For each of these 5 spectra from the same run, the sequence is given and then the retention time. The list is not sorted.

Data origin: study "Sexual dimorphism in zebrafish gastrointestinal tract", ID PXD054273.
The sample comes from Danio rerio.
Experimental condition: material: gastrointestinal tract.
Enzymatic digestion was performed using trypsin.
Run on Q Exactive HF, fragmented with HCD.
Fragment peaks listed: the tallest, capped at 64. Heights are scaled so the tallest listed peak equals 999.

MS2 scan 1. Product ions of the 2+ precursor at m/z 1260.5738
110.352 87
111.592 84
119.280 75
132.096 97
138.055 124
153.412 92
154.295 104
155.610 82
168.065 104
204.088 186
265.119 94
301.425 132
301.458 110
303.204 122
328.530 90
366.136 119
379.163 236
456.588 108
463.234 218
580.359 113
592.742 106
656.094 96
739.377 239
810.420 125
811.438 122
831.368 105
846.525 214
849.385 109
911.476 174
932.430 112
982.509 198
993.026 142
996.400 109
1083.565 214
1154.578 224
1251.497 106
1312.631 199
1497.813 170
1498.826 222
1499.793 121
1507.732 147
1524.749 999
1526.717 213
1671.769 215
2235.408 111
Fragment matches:
303.204: y3
463.234: y4
739.377: y6
810.420: y7
911.476: y8
982.509: y9
1083.565: y10
1154.578: y11
1312.631: y13
1524.749: y15
1671.769: y16
265.119: b2
379.163: b3
849.385: b7
996.400: b8
1507.732: y15-NH3
831.368: b7-H2O
Top hit: TYNVDQQM(ox)PDSAATATAYLC(cam)GVK
ID confidence: 0.99
Eluted at 61.6 min

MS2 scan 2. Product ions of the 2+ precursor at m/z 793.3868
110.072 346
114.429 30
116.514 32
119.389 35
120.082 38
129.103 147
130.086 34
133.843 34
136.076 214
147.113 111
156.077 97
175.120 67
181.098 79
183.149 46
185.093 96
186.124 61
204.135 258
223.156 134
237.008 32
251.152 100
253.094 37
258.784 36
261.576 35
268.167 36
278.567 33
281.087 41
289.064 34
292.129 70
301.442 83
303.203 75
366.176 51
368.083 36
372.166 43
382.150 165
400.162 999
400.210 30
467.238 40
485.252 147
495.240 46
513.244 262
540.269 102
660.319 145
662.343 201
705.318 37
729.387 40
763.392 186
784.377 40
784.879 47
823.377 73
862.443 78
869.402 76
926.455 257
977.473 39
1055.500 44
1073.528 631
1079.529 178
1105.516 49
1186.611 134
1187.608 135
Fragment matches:
147.113: y1
204.135: y2
303.203: y3
662.343: y7
763.392: y8
926.455: y9
1073.528: y10
1186.611: y11
400.162: b3
513.244: b4
660.319: b5
823.377: b6
129.103: y1-H2O
130.086: y1-NH3
186.124: y2-H2O
1055.500: y10-H2O
382.150: b3-H2O
495.240: b4-H2O
372.166: a3
485.252: a4
784.377: prec-H2O++
784.879: prec-NH3++
223.156: int(HI-CO)
251.152: int(HI)
253.094: int(DH)
366.176: int(DHI)
110.072: imm. H
120.082: imm. F
136.076: imm. Y
1187.608: y11 isotope
Top hit: FDHIFYTGNSTVGK
ID confidence: 0.99
Eluted at 42.2 min

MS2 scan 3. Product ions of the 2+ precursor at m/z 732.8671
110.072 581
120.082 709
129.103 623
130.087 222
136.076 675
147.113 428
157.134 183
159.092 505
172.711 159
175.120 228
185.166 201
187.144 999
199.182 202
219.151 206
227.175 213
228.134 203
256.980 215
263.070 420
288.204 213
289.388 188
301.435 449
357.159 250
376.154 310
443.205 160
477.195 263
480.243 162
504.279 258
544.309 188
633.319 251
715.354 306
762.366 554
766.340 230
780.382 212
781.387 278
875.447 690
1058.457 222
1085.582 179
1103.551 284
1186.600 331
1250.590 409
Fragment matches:
147.113: y1
504.279: y5
633.319: y6
762.366: y7
875.447: y8
1103.551: y10
1250.590: y11
477.195: b4
129.103: y1-H2O
130.087: y1-NH3
1186.600: y11-CH4SO
187.144: a2
376.154: int(IM(ox)D)
Top hit: TIM(ox)DLLEEAQASK
ID confidence: 0.99
Eluted at 68.6 min

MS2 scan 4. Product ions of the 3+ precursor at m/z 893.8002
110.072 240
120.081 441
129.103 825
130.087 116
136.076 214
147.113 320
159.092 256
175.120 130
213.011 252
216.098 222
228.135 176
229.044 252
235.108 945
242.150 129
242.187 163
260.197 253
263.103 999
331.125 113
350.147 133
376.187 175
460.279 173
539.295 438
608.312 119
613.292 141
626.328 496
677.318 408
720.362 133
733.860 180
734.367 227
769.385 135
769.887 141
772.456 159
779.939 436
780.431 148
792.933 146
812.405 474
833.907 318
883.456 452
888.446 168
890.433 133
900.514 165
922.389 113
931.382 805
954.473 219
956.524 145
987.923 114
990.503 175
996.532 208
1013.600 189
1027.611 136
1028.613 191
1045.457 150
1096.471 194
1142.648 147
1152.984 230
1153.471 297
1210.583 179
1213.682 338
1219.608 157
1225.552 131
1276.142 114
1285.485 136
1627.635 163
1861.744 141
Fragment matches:
147.113: y1
260.197: y2
460.279: y4
772.456: y7
900.514: y8
1013.600: y9
1142.648: y10
1213.682: y11
1219.608: y22++
1276.142: y23++
242.187: b2
1225.552: b11
613.292: b11++
677.318: b12++
733.860: b13++
769.385: b14++
833.907: b15++
890.433: b16++
954.473: b17++
1210.583: b22++
129.103: y1-H2O
130.087: y1-NH3
110.072: imm. H
734.367: b13++ isotope
769.887: b14++ isotope
Top hit: KLEGDSTELHDQIAELQAQIAELK
ID confidence: 0.99
Eluted at 75.0 min

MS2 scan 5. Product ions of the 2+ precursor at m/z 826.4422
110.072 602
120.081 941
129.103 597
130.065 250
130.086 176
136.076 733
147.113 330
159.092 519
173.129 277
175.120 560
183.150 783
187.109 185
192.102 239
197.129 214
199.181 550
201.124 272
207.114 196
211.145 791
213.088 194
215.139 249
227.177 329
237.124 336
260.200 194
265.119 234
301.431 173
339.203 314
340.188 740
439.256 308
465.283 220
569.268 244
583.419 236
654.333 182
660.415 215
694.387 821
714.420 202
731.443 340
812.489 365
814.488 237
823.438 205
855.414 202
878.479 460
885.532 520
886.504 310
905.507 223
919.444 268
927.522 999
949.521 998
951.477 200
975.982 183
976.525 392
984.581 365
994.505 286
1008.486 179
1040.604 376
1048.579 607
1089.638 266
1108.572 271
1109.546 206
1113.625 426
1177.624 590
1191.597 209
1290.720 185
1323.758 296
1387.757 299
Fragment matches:
175.120: y1
660.415: y6
731.443: y7
878.479: y8
949.521: y9
1048.579: y10
1177.624: y11
1290.720: y12
1387.757: y13
694.387: y13++
265.119: b2
714.420: y7-NH3
984.581: y10-CH4SO
1113.625: y11-CH4SO
237.124: a2
340.188: int(PLE)
439.256: int(PLEV)
136.076: imm. Y
Top hit: YTPLEVAM(ox)ATVTALR
ID confidence: 0.99
Eluted at 74.9 min